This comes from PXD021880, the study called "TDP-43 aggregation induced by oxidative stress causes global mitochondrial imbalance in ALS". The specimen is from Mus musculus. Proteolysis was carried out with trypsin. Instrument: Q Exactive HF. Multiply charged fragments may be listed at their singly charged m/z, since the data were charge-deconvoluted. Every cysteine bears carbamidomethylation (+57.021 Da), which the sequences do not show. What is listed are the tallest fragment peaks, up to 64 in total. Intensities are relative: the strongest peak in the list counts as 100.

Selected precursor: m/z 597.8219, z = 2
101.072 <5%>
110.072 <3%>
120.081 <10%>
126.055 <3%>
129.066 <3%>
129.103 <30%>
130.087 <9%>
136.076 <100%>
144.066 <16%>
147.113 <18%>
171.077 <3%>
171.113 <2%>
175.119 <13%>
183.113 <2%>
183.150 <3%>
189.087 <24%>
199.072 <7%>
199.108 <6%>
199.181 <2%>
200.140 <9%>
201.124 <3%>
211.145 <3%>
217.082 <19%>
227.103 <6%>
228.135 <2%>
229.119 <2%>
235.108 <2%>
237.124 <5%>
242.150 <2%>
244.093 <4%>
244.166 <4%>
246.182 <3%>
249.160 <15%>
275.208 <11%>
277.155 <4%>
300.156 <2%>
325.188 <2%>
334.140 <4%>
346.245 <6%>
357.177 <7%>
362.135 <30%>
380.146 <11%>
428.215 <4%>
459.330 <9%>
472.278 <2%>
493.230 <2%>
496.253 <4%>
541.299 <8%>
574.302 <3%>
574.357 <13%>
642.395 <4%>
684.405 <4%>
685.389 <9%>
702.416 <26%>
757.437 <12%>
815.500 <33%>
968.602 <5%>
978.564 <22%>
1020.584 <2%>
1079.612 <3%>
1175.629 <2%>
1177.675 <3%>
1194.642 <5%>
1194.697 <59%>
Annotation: imm Q 101.072, y1-H2O 129.103, y1-NH3 130.087, imm Y 136.076, y1 147.113, a2 189.087, b2-H2O 199.072, internal AK 200.140, internal DL-CO 201.124, b2 217.082, internal DL 229.119, internal LQ 242.150, internal QD 244.093, internal YL-CO 249.160, y2 275.208, internal YL 277.155, internal DLA 300.156, y3 346.245, internal LQD 357.177, b3-H2O 362.135, b3 380.146, internal QDLA 428.215, y4 459.330, b4 493.230, y5 574.357, y6-H2O 684.405, y6-NH3 685.389, y6 702.416, y7 815.500, y8 978.564, y9 1079.612, prec 1194.642
Top candidate: DTYLQDLAKK, 0.99
Modifications: none
Chemical formula: C53H87N13O18
Calculated monoisotopic mass: 1193.6292 Da
Share of listed intensity explained: 69%
Organism: Mus musculus
Precursor neutral mass: 1193.629 Da
Stretches of unproven order: none